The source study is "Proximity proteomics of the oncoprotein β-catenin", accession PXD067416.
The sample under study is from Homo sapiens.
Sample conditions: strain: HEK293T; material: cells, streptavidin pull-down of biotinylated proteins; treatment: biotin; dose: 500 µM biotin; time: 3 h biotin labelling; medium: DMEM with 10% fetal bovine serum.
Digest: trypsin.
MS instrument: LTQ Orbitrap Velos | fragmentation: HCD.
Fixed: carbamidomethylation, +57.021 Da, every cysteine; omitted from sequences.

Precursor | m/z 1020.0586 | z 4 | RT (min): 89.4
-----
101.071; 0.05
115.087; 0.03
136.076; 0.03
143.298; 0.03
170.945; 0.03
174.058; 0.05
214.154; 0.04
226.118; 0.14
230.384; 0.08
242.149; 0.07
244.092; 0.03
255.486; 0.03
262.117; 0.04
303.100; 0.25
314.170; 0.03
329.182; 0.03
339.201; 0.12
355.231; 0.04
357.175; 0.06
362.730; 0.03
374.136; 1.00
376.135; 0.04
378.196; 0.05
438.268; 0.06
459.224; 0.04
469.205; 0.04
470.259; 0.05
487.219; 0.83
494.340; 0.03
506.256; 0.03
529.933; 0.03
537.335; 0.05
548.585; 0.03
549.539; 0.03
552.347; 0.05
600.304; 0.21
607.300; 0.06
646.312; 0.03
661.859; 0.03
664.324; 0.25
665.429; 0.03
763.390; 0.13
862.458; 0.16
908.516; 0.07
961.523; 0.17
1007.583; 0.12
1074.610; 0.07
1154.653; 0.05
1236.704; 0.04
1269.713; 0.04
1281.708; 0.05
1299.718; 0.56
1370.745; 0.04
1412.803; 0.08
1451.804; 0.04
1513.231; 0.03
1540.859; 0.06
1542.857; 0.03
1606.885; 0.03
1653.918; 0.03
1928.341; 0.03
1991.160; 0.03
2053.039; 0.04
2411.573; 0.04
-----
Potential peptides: {"[+42.0106]-MEALIPVINKLQDVFNTVGADIIQLPQIVVVGTQSSGK": 0.90}
Modified residues: acetylation on the N-terminus
Elemental formula: C183H306N46O56S
Theoretical neutral mass: 4076.2232 Da
Matched intensity: 83%
Bond coverage: 17 of 37
Source protein: Dynamin-1-like protein (DNM1L, O00429)
Order not fixed by the main ion series: P6-V14, F15-I23, P26-Q27, S35-K38
Assignments:
-----
101.071; 0.05 imm. Q
115.087; 0.03 ?
136.076; 0.03 ?
143.298; 0.03 ?
170.945; 0.03 ?
174.058; 0.05 b1
214.154; 0.04 int(LQ-CO)
226.118; 0.14 int(PQ)
230.384; 0.08 ?
242.149; 0.07 int(LQ)
244.092; 0.03 int(QD)
255.486; 0.03 ?
262.117; 0.04 int(FN)
303.100; 0.25 b2
314.170; 0.03 int(EAL)
329.182; 0.03 int(TVGA)
339.201; 0.12 int(QLP)
355.231; 0.04 int(IIQ)
357.175; 0.06 int(LQD)
362.730; 0.03 ?
374.136; 1.00 b3
376.135; 0.04 ?
378.196; 0.05 y4
438.268; 0.06 int(PQIV)
459.224; 0.04 a4
469.205; 0.04 b4-H2O
470.259; 0.05 int(DIIQ)
487.219; 0.83 b4
494.340; 0.03 ?
506.256; 0.03 y5
529.933; 0.03 ?
537.335; 0.05 int(PQIVV)
548.585; 0.03 ?
549.539; 0.03 ?
552.347; 0.05 int(PVINK)
600.304; 0.21 b5
607.300; 0.06 y6
646.312; 0.03 y7-H2O
661.859; 0.03 ?
664.324; 0.25 y7
665.429; 0.03 int(PVINKL)
763.390; 0.13 y8
862.458; 0.16 y9
908.516; 0.07 ?
961.523; 0.17 y10
1007.583; 0.12 ?
1074.610; 0.07 y11
1154.653; 0.05 ?
1236.704; 0.04 ?
1269.713; 0.04 ?
1281.708; 0.05 y13-H2O
1299.718; 0.56 y13
1370.745; 0.04 ?
1412.803; 0.08 y14
1451.804; 0.04 ?
1513.231; 0.03 ?
1540.859; 0.06 y15
1542.857; 0.03 ?
1606.885; 0.03 b14
1653.918; 0.03 ?
1928.341; 0.03 ?
1991.160; 0.03 ?
2053.039; 0.04 ?
2411.573; 0.04 ?
-----